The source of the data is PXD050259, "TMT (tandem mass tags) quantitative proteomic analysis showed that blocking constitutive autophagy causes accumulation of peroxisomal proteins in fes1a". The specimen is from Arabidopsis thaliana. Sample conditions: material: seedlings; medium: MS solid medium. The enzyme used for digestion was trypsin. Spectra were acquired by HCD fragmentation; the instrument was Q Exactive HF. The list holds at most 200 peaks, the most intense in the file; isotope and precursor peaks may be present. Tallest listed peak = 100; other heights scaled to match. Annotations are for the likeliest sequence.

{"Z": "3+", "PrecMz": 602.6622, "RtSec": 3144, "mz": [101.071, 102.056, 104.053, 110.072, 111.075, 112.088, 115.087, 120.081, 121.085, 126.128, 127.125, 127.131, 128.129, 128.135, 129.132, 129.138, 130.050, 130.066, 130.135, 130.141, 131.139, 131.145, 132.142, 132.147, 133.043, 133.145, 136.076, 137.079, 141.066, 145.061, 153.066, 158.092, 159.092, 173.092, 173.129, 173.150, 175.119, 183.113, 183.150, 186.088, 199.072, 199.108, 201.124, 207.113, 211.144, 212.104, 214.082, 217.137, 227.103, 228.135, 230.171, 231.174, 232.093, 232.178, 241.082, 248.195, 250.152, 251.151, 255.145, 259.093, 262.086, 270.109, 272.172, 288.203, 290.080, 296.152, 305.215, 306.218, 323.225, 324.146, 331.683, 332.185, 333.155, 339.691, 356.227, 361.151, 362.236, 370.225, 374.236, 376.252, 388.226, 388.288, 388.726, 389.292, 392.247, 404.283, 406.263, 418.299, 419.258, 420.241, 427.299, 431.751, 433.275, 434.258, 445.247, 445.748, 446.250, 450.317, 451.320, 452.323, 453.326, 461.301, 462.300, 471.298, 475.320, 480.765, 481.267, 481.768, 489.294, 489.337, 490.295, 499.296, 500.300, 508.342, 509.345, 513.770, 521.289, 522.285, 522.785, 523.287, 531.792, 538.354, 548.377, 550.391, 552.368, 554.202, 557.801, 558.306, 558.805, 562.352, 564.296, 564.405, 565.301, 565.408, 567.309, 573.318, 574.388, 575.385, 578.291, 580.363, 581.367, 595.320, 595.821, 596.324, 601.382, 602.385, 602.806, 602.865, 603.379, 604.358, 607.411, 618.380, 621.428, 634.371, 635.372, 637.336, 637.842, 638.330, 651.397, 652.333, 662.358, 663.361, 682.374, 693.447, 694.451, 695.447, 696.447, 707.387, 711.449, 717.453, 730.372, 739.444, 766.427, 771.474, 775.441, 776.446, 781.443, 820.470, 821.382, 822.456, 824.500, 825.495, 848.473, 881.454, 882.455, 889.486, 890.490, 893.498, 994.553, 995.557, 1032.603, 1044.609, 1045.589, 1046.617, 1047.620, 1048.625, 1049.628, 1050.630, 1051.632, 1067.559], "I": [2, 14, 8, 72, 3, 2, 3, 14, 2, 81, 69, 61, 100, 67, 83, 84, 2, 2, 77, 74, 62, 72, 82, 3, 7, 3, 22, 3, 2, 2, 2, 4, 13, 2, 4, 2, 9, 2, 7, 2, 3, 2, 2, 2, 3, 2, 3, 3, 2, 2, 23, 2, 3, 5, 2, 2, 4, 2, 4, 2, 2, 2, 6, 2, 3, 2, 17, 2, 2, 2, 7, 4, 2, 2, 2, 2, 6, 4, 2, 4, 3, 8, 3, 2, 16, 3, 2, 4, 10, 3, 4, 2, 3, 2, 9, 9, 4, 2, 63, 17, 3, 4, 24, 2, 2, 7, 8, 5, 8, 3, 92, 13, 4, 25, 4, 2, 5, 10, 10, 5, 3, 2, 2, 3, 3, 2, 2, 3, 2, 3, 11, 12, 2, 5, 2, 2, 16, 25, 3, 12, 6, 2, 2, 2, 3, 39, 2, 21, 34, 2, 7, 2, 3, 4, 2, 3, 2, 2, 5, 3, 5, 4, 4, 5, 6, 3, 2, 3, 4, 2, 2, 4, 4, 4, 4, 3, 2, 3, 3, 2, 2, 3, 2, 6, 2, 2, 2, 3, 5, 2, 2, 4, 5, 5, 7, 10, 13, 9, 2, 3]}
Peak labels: 451.320 is y1 +K(tmtpro) | 580.363 is y2 +E | 651.397 is y3 +A | 766.427 is y4 +D | 881.454 is y5 +D | 392.247 is b1 +(tmtpro)-S | 739.444 is b4 +PLH | 370.225 is b4²⁺ | 578.291 is b7²⁺ +WDD | 562.352 is y2-H2O | 634.371 is y3-NH3 | 461.301 is a2 | 574.388 is a3 | 711.449 is a4 | 554.202 is internal HWDD | 102.056 is imm. E | 110.072 is imm. H | 159.092 is imm. W | 305.215 is cleaved tag | 126.128 is tag reporter | 127.125 is tag reporter | 127.131 is tag reporter | 128.129 is tag reporter | 128.135 is tag reporter | 129.132 is tag reporter | 129.138 is tag reporter | 130.135 is tag reporter | 130.141 is tag reporter | 131.139 is tag reporter | 131.145 is tag reporter | 132.142 is tag reporter | 132.147 is tag reporter | 133.145 is tag reporter | 111.075 is imm. H iso1 | 306.218 is cleaved tag iso1 | 452.323 is y1 iso1 | 453.326 is y1 iso2 | 581.367 is y2 iso1 | 635.372 is y3-NH3 iso1 | 882.455 is y5 iso1
Match: (tmtpro)-SPLHWDDAEK(tmtpro) [0.99]
PTMs: a TMTpro tag on the N-terminus and a TMTpro tag on K10
Bonds covered: 7 of 9
Neutral mass: 1804.965 Da
Likely co-fragmented peptide: (tmtpro)-GHYLNATAGTC(cam)EEMIK(tmtpro)/4 at m/z 601.56, with 499.296 is b2 | 564.405 is y2 | 662.358 is b3 | 695.447 is y3 | 775.441 is b4 | 889.486 is b5